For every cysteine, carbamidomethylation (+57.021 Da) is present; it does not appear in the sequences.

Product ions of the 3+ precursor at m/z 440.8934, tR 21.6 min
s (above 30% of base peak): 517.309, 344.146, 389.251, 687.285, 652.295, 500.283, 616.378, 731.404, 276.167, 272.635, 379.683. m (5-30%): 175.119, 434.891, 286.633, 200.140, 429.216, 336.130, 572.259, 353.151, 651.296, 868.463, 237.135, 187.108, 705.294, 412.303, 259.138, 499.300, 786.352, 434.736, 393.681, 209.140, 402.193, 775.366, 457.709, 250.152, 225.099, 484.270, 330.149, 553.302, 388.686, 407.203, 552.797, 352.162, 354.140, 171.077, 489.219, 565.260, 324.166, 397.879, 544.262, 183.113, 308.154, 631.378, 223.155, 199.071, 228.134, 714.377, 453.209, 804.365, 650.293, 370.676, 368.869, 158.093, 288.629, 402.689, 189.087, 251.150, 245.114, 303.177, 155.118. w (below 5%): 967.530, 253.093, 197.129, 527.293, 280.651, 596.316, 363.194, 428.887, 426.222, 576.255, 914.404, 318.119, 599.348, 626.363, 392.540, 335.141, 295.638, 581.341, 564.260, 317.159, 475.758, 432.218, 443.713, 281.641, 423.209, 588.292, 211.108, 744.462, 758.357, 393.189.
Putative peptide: ESHVHDVQITR
Confidence: 99%
Formula: C55H89N19O19; Explained intensity: 70%; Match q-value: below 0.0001; Protein's organism: Aquifex aeolicus; Precursor neutral mass: 1319.658 Da; Residues the ladder does not order: none
Peak annotations: y(1) at 175.119 | y(2) at 276.167 | y(3) at 389.251 | y(4) at 517.309 | y(5) at 616.378 | y(6) at 731.404 | y(7) at 868.463 | y(7)++ at 434.736 | y(8) at 967.530 | y(8)++ at 484.270 | y(9)++ at 552.797 | y(9)+++ at 368.869 | y(10)++ at 596.316 | y(10)+++ at 397.879 | b(3) at 354.140 | b(4) at 453.209 | b(5)++ at 295.638 | b(6) at 705.294 | b(6)++ at 353.151 | b(7) at 804.365 | b(7)++ at 402.689 | y(1)-NH3 at 158.093 | y(2)-NH3 at 259.138 | y(4)-H2O at 499.300 | y(4)-NH3 at 500.283 | y(4)-H2O++ at 250.152 | y(5)-NH3 at 599.348 | y(6)-NH3 at 714.377 | y(7)-NH3++ at 426.222 | y(8)-NH3++ at 475.758 | b(2)-H2O at 199.071 | b(3)-H2O at 336.130 | b(5)-H2O at 572.259 | b(5)-H2O++ at 286.633 | b(6)-H2O at 687.285 | b(6)-H2O++ at 344.146 | b(7)-H2O at 786.352 | b(7)-H2O++ at 393.681 | b(8)-H2O at 914.404 | b(8)-H2O++ at 457.709 | a(2) at 189.087 | precursor-H2O+++ at 434.891 | int. VQ-CO at 200.140 | int. HV-CO at 209.140 | int. SH at 225.099 | int. VQ at 228.134 | int. HV at 237.135 | int. HD at 253.093 | int. SHV at 324.166 | int. VHD at 352.162 | int. HVHD at 489.219 | y(9)++ isotope at 553.302

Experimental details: Origin (species): Aquifex aeolicus. Conditions of this sample: strain: VF5; material: cells; medium: SME mineral medium with thiosulfate under H2/CO2; time: late exponential phase; extract: total protein extract (5% SDS), S-Trap digestion. The protease here was trypsin. Instrument = Q Exactive; fragmentation = HCD.